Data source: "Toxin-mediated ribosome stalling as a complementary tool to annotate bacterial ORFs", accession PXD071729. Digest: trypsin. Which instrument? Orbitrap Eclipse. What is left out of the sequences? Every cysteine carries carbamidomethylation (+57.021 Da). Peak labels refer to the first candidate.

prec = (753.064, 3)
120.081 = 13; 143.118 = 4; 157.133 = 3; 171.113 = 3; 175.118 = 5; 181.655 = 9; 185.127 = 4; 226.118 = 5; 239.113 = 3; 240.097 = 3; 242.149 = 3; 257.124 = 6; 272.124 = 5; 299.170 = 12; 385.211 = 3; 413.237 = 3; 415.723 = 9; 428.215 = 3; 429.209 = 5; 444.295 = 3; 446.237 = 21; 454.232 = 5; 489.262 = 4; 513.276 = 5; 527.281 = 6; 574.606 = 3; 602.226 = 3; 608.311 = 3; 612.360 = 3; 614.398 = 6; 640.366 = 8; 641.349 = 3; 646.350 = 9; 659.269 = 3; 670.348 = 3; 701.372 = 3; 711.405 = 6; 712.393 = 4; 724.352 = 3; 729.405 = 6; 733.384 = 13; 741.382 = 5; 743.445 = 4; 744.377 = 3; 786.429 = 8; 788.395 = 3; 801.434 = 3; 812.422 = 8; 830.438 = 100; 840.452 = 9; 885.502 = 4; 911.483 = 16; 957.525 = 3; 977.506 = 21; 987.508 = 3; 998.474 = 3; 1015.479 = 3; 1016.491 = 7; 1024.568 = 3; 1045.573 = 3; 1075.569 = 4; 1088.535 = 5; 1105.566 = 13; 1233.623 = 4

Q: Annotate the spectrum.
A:
120.08  imm(F)
143.12  a2
157.13  internal IA-CO
171.11  b2
175.12  y1
185.13  internal IA
242.15  internal LQ
257.12  internal QQ
272.12  internal AEA
299.17  b3
385.21  internal IAEA
413.24  internal VEIA
415.72  y8 2+
428.22  internal AQVE
429.21  y4-NH3
446.24  y4
489.26  y9 2+
527.28  b5
608.31  y11-H2O 2+
640.37  b6
646.35  y6
711.41  b7
733.38  y7
812.42  y8-H2O
830.44  y8
840.45  b8
911.48  b9
977.51  y9
1024.57  b10
1088.54  y10-NH3
1105.57  y10
1233.62  y11

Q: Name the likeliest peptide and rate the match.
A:
#1 VAQVEIAEALQQFPSSLPSSR (0.99)